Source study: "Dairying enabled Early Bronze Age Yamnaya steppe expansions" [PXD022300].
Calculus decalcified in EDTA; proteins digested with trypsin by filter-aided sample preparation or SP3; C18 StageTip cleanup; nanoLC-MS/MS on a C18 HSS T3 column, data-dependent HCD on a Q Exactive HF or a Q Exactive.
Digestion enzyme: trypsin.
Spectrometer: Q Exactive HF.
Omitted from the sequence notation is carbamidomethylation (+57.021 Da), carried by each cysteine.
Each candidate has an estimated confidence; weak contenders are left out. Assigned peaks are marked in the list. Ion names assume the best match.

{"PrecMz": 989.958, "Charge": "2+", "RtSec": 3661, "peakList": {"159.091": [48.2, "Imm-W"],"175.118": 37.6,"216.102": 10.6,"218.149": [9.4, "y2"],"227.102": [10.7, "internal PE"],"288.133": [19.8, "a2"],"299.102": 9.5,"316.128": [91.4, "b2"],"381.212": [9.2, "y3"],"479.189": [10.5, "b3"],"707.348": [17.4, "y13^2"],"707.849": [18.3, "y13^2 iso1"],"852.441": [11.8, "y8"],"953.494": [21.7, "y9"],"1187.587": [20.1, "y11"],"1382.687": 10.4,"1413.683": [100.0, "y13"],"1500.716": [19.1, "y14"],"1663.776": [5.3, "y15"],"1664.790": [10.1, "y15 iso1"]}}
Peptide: WEYSPESFTGTELAYAK
How sure: 99%
Modifications: none
Elemental formula: C92H127N19O30
Theoretical neutral mass: 1977.8996 Da
Intensity explained: 86%
Order not shown by the fragments: W1-E2, P5-E6, S7-F8, G10-A14, A16-K17